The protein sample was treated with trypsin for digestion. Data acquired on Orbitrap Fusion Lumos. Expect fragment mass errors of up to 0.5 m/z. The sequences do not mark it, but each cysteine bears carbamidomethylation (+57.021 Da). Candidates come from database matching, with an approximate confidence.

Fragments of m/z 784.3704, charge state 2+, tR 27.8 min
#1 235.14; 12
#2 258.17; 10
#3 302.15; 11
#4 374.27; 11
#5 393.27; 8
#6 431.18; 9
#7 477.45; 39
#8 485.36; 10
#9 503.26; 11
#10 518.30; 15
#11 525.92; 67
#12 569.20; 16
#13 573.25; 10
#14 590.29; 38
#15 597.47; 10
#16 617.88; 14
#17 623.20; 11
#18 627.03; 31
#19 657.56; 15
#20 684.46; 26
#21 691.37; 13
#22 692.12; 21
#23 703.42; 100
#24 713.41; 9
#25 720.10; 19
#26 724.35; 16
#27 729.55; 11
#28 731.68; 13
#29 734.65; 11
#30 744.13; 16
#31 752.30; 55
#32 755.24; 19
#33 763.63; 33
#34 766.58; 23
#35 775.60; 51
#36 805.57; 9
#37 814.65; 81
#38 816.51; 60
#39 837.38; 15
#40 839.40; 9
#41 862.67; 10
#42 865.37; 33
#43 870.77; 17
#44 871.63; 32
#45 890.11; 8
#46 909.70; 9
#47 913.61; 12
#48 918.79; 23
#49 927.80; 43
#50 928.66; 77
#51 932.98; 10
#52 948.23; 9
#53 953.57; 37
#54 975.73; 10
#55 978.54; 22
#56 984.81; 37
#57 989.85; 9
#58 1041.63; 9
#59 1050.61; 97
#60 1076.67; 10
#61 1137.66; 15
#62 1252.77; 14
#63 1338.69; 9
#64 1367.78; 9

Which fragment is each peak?
374.27  y3 +QAR
503.26  y4 +E
590.29  y5 +S
703.42  y6 +L
816.51  y7 +I
953.57  y8 +H
477.45  y8++
1050.61  y9 +P
525.92  y9++
1137.66  y10 +S
1252.77  y11 +D
627.03  y11++
1367.78  y12 +D
684.46  y12++
720.10  y13++ +A
431.18  b4
518.30  b5 +S
752.30  b7 +PH
865.37  b8 +I
978.54  b9 +L
485.36  y4-H2O
724.35  a7
837.38  a8
775.60  p-H2O++

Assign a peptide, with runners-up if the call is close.
[+42.0106]-SADDSPHILSEQAR
Assignment confidence: 0.99

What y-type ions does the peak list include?
y3, y4, y5, y6, y7, y8, y9, y10, y11, y12 and y13.